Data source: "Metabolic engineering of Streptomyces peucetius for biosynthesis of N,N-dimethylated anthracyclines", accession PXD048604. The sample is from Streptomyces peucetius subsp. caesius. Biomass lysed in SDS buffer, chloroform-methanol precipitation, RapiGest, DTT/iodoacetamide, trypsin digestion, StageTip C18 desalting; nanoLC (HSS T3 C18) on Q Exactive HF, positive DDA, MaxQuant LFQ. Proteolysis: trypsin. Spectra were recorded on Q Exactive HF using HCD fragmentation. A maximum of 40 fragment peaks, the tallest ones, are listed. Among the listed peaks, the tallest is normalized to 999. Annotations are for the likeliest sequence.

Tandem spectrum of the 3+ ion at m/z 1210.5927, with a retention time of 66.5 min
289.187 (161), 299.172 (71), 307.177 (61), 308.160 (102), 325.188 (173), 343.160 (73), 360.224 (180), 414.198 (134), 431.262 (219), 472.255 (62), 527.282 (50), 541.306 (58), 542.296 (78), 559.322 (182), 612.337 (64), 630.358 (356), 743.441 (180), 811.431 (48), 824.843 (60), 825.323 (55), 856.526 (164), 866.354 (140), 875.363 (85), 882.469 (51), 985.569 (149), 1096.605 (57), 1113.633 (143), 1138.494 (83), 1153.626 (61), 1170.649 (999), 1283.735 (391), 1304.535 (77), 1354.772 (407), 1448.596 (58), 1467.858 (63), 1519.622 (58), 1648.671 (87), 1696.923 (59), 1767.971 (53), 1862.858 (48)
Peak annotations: 289.187: y3, 360.224: y4, 431.262: y5, 559.322: y6, 630.358: y7, 743.441: y8, 856.526: y9, 985.569: y10, 1113.633: y11, 1170.649: y12, 1283.735: y13, 1354.772: y14, 1467.858: y15, 1696.923: y17, 1767.971: y18, 325.188: b3, 472.255: b4, 1304.535: b10, 1448.596: b12, 1519.622: b13, 1648.671: b14, 824.843: b14++, 875.363: b15++, 1138.494: b20++, 542.296: y6-NH3, 1096.605: y11-NH3, 1153.626: y12-NH3, 307.177: b3-H2O, 308.160: b3-NH3, 866.354: b15-H2O++, 299.172: NLA internal, 343.160: DNL internal, 414.198: LADN internal
Proposed sequence: NPLFQSHM(ox)W(diox)DGSAETLADNLAIGQELLAQAAAAK 80%
Observed mass: 3628.756 Da